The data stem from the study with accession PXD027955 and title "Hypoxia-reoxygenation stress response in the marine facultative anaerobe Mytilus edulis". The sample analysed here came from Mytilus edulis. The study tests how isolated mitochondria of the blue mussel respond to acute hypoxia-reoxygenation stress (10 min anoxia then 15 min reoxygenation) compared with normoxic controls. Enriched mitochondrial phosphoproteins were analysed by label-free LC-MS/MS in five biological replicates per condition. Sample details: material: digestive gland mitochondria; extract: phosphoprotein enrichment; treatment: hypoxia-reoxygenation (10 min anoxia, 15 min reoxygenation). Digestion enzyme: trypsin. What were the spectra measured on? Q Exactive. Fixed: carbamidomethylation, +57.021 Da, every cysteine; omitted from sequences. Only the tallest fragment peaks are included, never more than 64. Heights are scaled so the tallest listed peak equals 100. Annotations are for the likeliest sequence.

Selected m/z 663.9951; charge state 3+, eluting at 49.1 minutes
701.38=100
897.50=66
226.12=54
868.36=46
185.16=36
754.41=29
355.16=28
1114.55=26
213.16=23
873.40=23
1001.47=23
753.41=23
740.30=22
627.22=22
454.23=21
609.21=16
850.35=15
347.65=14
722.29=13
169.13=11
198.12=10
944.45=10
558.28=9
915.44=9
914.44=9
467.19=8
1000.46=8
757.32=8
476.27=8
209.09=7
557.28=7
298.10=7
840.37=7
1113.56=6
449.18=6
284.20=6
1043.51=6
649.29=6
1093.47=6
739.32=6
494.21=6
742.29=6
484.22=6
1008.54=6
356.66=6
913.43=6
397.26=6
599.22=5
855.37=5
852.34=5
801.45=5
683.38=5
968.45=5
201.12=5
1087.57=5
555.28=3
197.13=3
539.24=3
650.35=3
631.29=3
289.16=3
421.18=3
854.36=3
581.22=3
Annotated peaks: 476.27 -> y4+; 701.38 -> y6+ +PQ; 897.50 -> y8+ +PV; 467.19 -> b4+; 627.22 -> b5+ +C; 740.30 -> b6+ +I; 868.36 -> b7+ +Q; 1093.47 -> b9+ +PQ; 683.38 -> y6-H2O+; 1008.54 -> y9-NH3+; 449.18 -> b4-H2O+; 609.21 -> b5-H2O+; 722.29 -> b6-H2O+; 850.35 -> b7-H2O+; 913.43 -> b16-H2O++; 599.22 -> a5+; 840.37 -> a7+; 169.13 -> internal PV-CO; 197.13 -> internal PV; 198.12 -> internal QP-CO; 201.12 -> internal VT; 226.12 -> internal QP; 298.10 -> internal HC; 355.16 -> internal PQE; 454.23 -> internal VPQE; 555.28 -> internal PQEVT; 650.35 -> internal PVPQEV
Interpretation: EAEHCIQPQPVPQEVTK - high
PTMs: only the fixed ones; Share of listed intensity explained: 58%; Bonds covered: 7 of 16; Protein: Protein 4.1 homolog,Cytoskeletal protein 4.1,Band 4.1-like protein 1,Band 4.1-like protein 2,Protein 4.1,Band 4.1-like protein 3 (MEDL_32026, A0A8S3SC82); Location: 89-105; Organism: Mytilus edulis; Precursor neutral mass: 1988.963 Da; Order not shown by the fragments: E1-H4, P8-Q9, P10-V11, P12-Q13, E14-K17